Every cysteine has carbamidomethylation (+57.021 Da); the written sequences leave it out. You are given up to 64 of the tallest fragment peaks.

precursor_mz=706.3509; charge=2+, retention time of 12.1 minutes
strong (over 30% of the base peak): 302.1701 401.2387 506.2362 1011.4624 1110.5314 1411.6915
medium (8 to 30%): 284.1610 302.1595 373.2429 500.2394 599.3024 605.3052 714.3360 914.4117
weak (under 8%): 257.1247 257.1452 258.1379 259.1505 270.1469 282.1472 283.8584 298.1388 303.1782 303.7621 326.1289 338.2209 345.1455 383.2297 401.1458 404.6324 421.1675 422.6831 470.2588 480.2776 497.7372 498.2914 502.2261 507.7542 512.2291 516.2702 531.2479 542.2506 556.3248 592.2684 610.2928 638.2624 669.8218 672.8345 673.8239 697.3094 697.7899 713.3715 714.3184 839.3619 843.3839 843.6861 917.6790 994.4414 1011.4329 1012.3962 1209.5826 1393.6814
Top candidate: TTVVPAEDVGMHR
Confidence in the match: high, 99%
PTMs: none
Intensity explained: 84%
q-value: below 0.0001
Source protein: Uncharacterized protein (Amuc_0743, B2UQ44)
Location: 53-65
Organism: Akkermansia muciniphila
Precursor neutral mass: 1410.687 Da
Ions assigned: 500.2394 y4, 599.3024 y5, 714.3360 y6, 843.3839 y7, 914.4117 y8, 1011.4624 y9, 506.2362 y9(2+), 1110.5314 y10, 605.3052 y11(2+), 302.1701 b3, 401.2387 b4, 498.2914 b5, 697.3094 y6-NH3, 994.4414 y9-NH3, 284.1610 b3-H2O, 383.2297 b4-H2O, 480.2776 b5-H2O, 610.2928 b12-H2O(2+), 373.2429 a4, 1411.6915 p, 298.1388 int PAE, 326.1289 int GMH

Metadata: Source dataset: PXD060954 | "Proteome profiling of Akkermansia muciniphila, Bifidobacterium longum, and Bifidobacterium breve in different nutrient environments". Material from Akkermansia muciniphila ATCC BAA-835 was analysed. Recorded for this sample: strain: ATCC BAA-835; treatment: monoculture; medium: BHI base medium; material: cell pellet; time: 24 h. The protease used was trypsin. For these measurements the instrument was timsTOF Pro.